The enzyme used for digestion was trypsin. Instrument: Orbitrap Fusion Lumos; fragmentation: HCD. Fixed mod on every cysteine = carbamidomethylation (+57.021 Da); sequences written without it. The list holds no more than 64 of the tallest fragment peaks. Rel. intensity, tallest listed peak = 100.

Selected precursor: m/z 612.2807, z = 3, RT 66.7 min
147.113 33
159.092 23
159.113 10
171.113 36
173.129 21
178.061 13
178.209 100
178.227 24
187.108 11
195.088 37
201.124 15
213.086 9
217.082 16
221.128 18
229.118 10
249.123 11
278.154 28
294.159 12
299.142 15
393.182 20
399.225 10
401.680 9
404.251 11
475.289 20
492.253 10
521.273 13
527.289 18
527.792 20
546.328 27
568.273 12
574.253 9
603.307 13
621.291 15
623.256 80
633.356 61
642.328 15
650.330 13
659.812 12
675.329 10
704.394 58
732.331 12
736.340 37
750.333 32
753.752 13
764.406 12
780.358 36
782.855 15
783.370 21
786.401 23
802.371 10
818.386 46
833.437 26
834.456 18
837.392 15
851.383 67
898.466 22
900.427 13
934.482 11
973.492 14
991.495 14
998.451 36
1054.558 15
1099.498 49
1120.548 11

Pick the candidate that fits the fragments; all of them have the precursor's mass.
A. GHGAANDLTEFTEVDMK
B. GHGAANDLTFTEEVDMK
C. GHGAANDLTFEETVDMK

B; GHGAANDLTFTEEVDMK. Ion types: b and y; matched: 11 for A, 13 for B and 11 for C.

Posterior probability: 99%
What each peak is:
623.256: b7
851.383: y7
1099.498: y9
195.088: b2
736.340: b8
998.451: y8
147.113: y1
750.333: y6
278.154: y2
783.370: y14-H2O++
393.182: y3
621.291: y5
837.392: b9
732.331: y6-H2O
492.253: y4